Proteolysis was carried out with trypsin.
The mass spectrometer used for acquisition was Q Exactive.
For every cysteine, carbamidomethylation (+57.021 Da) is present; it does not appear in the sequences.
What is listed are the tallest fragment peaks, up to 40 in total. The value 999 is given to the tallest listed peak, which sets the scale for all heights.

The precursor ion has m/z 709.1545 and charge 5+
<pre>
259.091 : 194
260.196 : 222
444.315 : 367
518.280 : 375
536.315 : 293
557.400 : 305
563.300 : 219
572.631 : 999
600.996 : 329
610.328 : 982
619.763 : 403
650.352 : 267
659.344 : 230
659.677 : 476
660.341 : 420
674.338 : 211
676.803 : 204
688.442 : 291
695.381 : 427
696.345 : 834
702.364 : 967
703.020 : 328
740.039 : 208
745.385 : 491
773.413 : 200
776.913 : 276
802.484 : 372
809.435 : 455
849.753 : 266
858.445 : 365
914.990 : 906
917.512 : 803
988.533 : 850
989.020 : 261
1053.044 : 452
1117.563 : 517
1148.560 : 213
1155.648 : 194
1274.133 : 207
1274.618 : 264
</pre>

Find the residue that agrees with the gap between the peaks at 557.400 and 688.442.
The separation is 131.042, consistent with methionine (M) at residue mass 131.040.

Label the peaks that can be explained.
260.196  y2
444.315  y4
557.400  y5
688.442  y6
802.484  y7
917.512  y8
1155.648  b10
695.381  b12^2+
776.913  b13^2+
518.280  b13^3+
858.445  b14^2+
572.631  b14^3+
914.990  b15^2+
610.328  b15^3+
659.344  b16^3+
1053.044  b17^2+
702.364  b17^3+
1117.563  b18^2+
745.385  b18^3+
259.091  int EE
659.677  b16^3+ M+1

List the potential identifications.
RLTQSKNVDIPHYYLFEECCADNMLALIK (confidence 99%)

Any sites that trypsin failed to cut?
Count: 2. Location: after R1 and K6.

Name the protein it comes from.
dihydrolipoyllysine-residue acetyltransferase (ECC02_005820, A0A7J6Y4U5, Trypanosoma cruzi), residues 252 to 280 (not unique: other genes encoding it, 3).